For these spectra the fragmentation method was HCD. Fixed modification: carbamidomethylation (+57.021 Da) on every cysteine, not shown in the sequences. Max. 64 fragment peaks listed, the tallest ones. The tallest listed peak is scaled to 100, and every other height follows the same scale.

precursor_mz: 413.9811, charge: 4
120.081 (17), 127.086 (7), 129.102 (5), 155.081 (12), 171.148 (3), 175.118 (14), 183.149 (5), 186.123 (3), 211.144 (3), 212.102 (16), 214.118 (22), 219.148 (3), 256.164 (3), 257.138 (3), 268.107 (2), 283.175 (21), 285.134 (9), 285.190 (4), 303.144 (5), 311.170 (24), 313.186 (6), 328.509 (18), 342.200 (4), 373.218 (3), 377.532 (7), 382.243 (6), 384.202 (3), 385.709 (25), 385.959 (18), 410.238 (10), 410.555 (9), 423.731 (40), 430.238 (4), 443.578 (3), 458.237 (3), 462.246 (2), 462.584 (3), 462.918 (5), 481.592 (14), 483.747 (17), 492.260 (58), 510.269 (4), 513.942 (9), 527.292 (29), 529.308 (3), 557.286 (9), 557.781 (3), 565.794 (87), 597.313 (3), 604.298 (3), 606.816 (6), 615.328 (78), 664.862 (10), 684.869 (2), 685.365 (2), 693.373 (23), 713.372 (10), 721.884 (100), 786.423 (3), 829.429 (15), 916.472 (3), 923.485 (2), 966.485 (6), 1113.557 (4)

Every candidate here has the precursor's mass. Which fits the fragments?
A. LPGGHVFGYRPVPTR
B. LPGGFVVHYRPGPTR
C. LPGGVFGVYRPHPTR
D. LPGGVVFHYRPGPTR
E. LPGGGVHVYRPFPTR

Candidate D. Ion types: b and y; matched: 11 for A, 16 for B, 13 for C, 20 for D and 10 for E.

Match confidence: firm, 99%
Peak assignments:
- imm(F), 120.081
- internal PG-CO, 127.086
- internal PG, 155.081
- y1, 175.118
- a2, 183.149
- b2, 211.144
- internal PGG, 212.102
- internal GGV, 214.118
- internal GVV, 256.164
- internal FH-CO, 257.138
- internal FH, 285.134
- internal PGGV, 311.170
- internal GGVV, 313.186
- y8 3+, 328.509
- y6 2+, 342.200
- y3, 373.218
- y9 3+, 377.532
- internal VFH, 384.202
- y14 4+, 385.709
- y14 4+ M+1, 385.959
- internal PGGVV, 410.238
- y10 3+, 410.555
- y7 2+, 423.731
- y4, 430.238
- y11 3+, 443.578
- y12 3+, 462.584
- y13 3+, 481.592
- y8-NH3 2+, 483.747
- y8 2+, 492.260
- y5-NH3, 510.269
- y14 3+, 513.942
- y5, 527.292
- y9-NH3 2+, 557.286
- y9 2+, 565.794
- internal FHYR, 604.298
- y10-NH3 2+, 606.816
- y10 2+, 615.328
- y11 2+, 664.862
- y12 2+, 693.373
- y13-NH3 2+, 713.372
- y13 2+, 721.884
- y7-NH3, 829.429
- y8-NH3, 966.485
- y9-NH3, 1113.557